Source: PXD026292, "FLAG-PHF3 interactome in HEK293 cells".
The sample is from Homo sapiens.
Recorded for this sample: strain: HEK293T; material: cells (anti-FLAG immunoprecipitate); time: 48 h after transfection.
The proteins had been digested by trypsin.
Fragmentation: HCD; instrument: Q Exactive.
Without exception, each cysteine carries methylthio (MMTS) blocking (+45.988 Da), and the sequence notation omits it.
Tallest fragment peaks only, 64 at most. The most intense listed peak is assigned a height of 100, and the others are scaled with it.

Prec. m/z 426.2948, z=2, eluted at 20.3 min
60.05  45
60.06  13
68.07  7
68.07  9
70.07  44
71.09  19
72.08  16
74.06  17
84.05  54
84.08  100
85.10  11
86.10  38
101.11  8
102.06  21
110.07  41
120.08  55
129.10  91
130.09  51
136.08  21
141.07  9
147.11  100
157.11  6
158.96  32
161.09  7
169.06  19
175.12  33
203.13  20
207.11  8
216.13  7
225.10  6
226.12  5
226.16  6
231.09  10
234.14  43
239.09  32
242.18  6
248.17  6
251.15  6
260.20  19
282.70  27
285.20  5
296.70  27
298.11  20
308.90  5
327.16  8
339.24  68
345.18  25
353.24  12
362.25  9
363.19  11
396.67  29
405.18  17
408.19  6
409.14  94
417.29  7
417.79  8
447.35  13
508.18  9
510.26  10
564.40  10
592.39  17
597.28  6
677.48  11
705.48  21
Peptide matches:
  KPIPRIK	fairly confident, 95%
Modifications: none | Precursor error: -0.2 ppm | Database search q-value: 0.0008 | Protein match: Methylcytosine dioxygenase TET1 (TET1, Q8NFU7) | Protein positions: 1776-1782 | Organism: Homo sapiens | Observed mass: 850.575 Da | Order taken from the database: P2-R5
Labelled peaks:
* 70.07 = imm. P
* 84.08 = imm. K-NH3
* 86.10 = imm. L/I
* 101.11 = a1
* 129.10 = y1-H2O
* 130.09 = y1-NH3
* 147.11 = y1
* 242.18 = y2-H2O
* 260.20 = y2
* 296.70 = b5^2
* 353.24 = b6^2
* 362.25 = y6^2
* 417.29 = parent-H2O^2
* 417.79 = parent-NH3^2
* 564.40 = a5
* 592.39 = b5
* 677.48 = a6
* 705.48 = b6